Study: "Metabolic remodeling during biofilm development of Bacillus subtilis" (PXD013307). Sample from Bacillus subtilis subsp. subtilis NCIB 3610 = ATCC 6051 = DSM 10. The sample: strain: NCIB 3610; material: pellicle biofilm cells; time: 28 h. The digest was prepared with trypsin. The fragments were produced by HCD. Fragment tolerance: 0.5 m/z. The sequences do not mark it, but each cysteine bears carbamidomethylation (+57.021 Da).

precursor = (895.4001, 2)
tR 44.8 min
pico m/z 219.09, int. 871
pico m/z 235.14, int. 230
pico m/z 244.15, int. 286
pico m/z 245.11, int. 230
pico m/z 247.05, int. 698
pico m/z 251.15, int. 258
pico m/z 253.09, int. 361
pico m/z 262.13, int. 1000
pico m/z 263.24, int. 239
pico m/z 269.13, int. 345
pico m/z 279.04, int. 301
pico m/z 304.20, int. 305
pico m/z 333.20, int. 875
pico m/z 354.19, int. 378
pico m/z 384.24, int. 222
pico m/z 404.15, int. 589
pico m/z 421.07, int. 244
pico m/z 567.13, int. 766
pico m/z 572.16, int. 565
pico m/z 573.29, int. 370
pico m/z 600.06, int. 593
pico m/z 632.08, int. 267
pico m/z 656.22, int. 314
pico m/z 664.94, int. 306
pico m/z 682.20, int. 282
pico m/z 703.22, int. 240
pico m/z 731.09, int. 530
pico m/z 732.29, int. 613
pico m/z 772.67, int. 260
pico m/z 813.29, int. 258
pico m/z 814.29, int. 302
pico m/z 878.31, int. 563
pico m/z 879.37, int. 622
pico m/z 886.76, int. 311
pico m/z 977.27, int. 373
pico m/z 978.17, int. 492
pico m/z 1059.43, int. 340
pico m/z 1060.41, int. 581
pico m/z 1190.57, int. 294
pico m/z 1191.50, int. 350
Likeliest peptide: VFTDHMFVMDYAADK (prob. 0.99)
Elemental formula: C81H116N18O24S2
Theoretical neutral mass: 1788.7851 Da
Error: +0.3 ppm
Intensity explained: 54%
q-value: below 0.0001
Protein: Branched-chain-amino-acid aminotransferase 2 (ilvK, P39576)
Fragment assignments:
pico m/z 219.09, int. 871 [a2]
pico m/z 235.14, int. 230 [?]
pico m/z 244.15, int. 286 [y2-18]
pico m/z 245.11, int. 230 [?]
pico m/z 247.05, int. 698 [b2]
pico m/z 251.15, int. 258 [?]
pico m/z 253.09, int. 361 [?]
pico m/z 262.13, int. 1000 [y2]
pico m/z 263.24, int. 239 [?]
pico m/z 269.13, int. 345 [?]
pico m/z 279.04, int. 301 [?]
pico m/z 304.20, int. 305 [?]
pico m/z 333.20, int. 875 [y3]
pico m/z 354.19, int. 378 [?]
pico m/z 384.24, int. 222 [?]
pico m/z 404.15, int. 589 [y4]
pico m/z 421.07, int. 244 [?]
pico m/z 567.13, int. 766 [y5]
pico m/z 572.16, int. 565 [?]
pico m/z 573.29, int. 370 [?]
pico m/z 600.06, int. 593 [b5]
pico m/z 632.08, int. 267 [?]
pico m/z 656.22, int. 314 [?]
pico m/z 664.94, int. 306 [?]
pico m/z 682.20, int. 282 [y6]
pico m/z 703.22, int. 240 [a6]
pico m/z 731.09, int. 530 [b6]
pico m/z 732.29, int. 613 [?]
pico m/z 772.67, int. 260 [y13^2]
pico m/z 813.29, int. 258 [y7]
pico m/z 814.29, int. 302 [?]
pico m/z 878.31, int. 563 [b7]
pico m/z 879.37, int. 622 [?]
pico m/z 886.76, int. 311 [p-18^2]
pico m/z 977.27, int. 373 [b8]
pico m/z 978.17, int. 492 [?]
pico m/z 1059.43, int. 340 [y9]
pico m/z 1060.41, int. 581 [?]
pico m/z 1190.57, int. 294 [y10]
pico m/z 1191.50, int. 350 [?]